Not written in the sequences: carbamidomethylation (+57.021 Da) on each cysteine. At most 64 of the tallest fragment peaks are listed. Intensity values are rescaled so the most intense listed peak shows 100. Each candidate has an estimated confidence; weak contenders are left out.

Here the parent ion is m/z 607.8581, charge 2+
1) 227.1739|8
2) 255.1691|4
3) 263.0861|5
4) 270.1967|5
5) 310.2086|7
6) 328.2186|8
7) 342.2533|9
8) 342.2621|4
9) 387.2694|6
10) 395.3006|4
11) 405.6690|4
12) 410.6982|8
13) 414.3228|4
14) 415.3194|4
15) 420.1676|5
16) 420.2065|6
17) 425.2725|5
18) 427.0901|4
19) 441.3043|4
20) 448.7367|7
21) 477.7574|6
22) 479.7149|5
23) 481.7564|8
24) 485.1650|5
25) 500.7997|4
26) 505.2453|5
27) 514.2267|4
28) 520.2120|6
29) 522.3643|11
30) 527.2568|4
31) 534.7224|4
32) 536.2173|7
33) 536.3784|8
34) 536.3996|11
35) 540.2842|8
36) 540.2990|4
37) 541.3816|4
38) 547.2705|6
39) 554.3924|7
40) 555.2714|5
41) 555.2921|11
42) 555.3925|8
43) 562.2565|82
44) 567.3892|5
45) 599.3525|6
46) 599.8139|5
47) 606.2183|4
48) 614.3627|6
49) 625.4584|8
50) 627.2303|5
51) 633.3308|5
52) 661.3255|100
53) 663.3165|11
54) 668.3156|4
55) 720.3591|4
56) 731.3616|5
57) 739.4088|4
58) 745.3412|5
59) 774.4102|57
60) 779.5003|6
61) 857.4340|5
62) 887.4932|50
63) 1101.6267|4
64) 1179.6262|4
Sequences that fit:
1. LTILLVGSGGRE: high, 99%
Calculated mass: 1213.7030 Da; Precursor mass error: -1.1 ppm; Explained intensity: 55%; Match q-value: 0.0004; From protein: Phosphoribosylamine--glycine ligase (purD, Q9ABD2); Termini: one end was not made by the enzyme; Stretches of unproven order: G7-E12
Annotated peaks:
- internal-IL, 227.1739
- b3-H2O, 310.2086
- b3, 328.2186
- b4, 441.3043
- y10++, 500.7997
- b5-H2O, 536.3784
- b5, 554.3924
- y6, 562.2565
- precursor-NH3++, 599.3525
- y7, 661.3255
- y8, 774.4102
- b8-H2O, 779.5003
- y9, 887.4932
- y11, 1101.6267

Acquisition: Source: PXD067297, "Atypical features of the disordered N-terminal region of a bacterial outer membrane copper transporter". Species sampled: Caulobacter vibrioides NA1000. Sample conditions: strain: NA1000; medium: PYE. Digestion of the proteins employed trypsin. The mass spectrometer used for acquisition was timsTOF Pro.